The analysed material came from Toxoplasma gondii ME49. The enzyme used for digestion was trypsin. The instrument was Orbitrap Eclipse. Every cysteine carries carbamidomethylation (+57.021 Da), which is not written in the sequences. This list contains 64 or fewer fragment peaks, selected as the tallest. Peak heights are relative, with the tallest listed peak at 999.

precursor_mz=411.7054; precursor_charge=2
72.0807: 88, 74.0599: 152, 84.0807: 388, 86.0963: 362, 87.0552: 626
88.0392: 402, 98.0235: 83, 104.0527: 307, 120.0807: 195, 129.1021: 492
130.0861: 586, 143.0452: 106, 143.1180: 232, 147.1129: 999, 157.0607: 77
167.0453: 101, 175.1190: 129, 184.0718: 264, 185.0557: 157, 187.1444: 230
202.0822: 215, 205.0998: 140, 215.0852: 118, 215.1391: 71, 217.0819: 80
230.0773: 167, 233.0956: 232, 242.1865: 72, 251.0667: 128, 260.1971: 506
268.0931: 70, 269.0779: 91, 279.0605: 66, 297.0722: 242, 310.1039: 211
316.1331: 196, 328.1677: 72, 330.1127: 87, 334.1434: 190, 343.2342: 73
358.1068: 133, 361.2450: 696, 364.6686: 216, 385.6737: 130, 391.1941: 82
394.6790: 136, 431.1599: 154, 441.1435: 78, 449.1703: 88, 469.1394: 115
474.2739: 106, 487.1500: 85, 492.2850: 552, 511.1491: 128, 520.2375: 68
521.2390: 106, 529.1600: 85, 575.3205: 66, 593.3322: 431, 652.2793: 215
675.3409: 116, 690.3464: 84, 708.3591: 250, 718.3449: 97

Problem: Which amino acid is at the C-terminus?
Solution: It is lysine (K).

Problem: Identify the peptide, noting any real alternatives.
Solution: NDTMTIK
Estimated confidence: 0.99
Alternatives: none

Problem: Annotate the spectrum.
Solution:
147.1129 y1
260.1971 y2
361.2450 y3
492.2850 y4
593.3322 y5
708.3591 y6
230.0773 b2
129.1021 y1-H2O
130.0861 y1-NH3
242.1865 y2-H2O
343.2342 y3-H2O
474.2739 y4-H2O
575.3205 y5-H2O
690.3464 y6-H2O
87.0552 a1
202.0822 a2
187.1444 internal TI-CO
205.0998 internal TM-CO
215.0852 internal TM-H2O
215.1391 internal TI
217.0819 internal DT
233.0956 internal TM
316.1331 internal TMT-H2O
334.1434 internal TMT
449.1703 internal DTMT
74.0599 T immonium
84.0807 K-NH3 immonium
86.0963 L/I immonium
88.0392 D immonium
104.0527 M immonium

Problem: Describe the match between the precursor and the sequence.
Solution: Error in ppm: +1.1 (calculated m/z 411.7049).

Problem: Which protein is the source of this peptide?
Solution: Serine aminopeptidase S33 domain-containing protein (TGME49_286580, S8F5C0), residues 367 to 373.

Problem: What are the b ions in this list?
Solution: b2.

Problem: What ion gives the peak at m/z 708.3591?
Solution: m/z 708.3591 is assigned as y6, that is, the last 6 residues (DTMTIK), charge 1+.